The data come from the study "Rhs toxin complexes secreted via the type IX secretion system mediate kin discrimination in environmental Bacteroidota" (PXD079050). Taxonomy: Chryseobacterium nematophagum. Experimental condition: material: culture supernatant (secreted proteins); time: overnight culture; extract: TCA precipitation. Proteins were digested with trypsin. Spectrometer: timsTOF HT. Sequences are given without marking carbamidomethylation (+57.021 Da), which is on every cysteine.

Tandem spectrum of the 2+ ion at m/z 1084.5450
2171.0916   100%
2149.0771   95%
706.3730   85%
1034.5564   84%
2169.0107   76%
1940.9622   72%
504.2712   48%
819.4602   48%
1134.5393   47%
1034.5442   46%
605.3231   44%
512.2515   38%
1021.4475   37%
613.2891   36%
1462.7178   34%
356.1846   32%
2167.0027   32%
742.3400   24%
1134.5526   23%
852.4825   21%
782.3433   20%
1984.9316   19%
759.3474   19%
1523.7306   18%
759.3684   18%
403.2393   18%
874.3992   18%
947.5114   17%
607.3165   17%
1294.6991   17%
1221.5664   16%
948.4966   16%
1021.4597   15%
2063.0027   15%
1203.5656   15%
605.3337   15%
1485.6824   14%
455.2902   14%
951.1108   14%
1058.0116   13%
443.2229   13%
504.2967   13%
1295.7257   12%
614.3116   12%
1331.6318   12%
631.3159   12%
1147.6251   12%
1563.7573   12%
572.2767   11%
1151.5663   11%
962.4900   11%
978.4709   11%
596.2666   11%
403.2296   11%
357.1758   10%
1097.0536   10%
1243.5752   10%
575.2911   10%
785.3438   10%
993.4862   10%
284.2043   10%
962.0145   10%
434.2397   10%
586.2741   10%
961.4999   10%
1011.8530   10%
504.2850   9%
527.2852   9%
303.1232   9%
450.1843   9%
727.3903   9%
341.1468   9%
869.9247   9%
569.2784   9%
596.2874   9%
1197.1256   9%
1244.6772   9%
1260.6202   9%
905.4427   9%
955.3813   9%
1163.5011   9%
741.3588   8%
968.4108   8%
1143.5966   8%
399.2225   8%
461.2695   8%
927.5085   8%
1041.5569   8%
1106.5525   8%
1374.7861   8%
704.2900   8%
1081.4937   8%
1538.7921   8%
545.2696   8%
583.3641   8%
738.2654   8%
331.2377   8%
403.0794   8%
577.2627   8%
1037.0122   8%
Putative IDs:
1) NIQSSTQDFLSQITTTLDR (confidence 0.99)
Mods: none
Formula: C91H150N26O35
Theoretical neutral mass: 2167.0757 Da
Precursor error: -0.1 ppm
Explained intensity: 38%
Cleavages seen: 13 of 18
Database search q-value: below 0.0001
Neutral mass: 2167.075 Da
Residues whose order the peaks leave open: N1-I2, Q3-S4, S5-T6, L17-R19
Marked peaks: 403.2296 -> y3; 443.2229 -> b4; 504.2712 -> y4; 512.2515 -> b5-H2O; 605.3231 -> y5; 613.2891 -> b6-H2O; 631.3159 -> b6; 706.3730 -> y6; 741.3588 -> b7-H2O; 742.3400 -> b7-NH3; 759.3684 -> b7; 819.4602 -> y7; 874.3992 -> b8; 947.5114 -> y8; 1021.4597 -> b9; 1034.5442 -> y9; 1106.5525 -> a10; 1134.5393 -> b10; 1147.6251 -> y10; 1203.5656 -> b11-H2O; 1221.5664 -> b11; 1294.6991 -> y11; 1331.6318 -> b12-H2O; 1462.7178 -> b13; 1563.7573 -> b14; 1940.9622 -> y17